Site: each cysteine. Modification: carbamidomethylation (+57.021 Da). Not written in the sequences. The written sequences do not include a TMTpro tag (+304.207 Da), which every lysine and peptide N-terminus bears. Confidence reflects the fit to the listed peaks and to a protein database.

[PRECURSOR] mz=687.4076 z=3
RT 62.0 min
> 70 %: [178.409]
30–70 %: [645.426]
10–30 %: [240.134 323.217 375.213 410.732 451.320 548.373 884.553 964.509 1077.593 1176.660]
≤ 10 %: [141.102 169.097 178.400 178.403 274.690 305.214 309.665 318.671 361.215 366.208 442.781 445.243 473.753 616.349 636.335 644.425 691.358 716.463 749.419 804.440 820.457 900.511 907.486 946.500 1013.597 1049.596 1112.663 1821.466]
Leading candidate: PM[Oxidation]SLASGLVPAAPPK
How sure: highly likely, 95%
Modified residues: oxidation on M2 | Precursor error: +0.6 ppm | Bonds covered: 11 of 14 | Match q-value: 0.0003 | From protein: Microtubule-associated protein 4 (MAP4, P27816) | Protein positions: 740-754 | Taxon: Homo sapiens | Precursor neutral mass: 2059.201 Da | Residues the ladder does not order: P1-S3, P10-A11
Assigned peaks: 141.10 int. PA-CO | 169.10 int. PA | 240.13 int. PAA | 274.69 y2(2+) | 305.21 whole tag | 323.22 y3(2+) | 442.78 y6(2+) | 451.32 y1 | 548.37 y2 | 636.34 b3 | 645.43 y3 | 716.46 y4 | 749.42 b4 | 820.46 b5 | 884.55 y6 | 900.51 b7-CH4SO | 907.49 b6 | 946.50 b7-H2O | 964.51 b7 | 1013.60 b8-CH4SO | 1049.60 a8 | 1077.59 b8 | 1112.66 b9-CH4SO | 1176.66 b9

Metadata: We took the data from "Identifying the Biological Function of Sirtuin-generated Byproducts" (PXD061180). Sampled organism(s): Homo sapiens. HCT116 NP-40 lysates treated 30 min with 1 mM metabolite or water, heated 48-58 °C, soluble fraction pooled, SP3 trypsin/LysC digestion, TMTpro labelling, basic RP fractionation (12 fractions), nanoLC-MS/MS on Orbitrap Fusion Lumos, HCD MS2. Recorded for this sample: strain: HCT116; material: cell lysate; extract: soluble fraction after 48-58 °C heat gradient; multiplexed treatments: water control, O-acetyl-ADP-ribose, ADP-ribose, nicotinamide, NAD, AMP (1 mM each). The sample was digested using trypsin. The mass spectrometer used was Orbitrap Fusion Lumos, with HCD as the fragmentation method.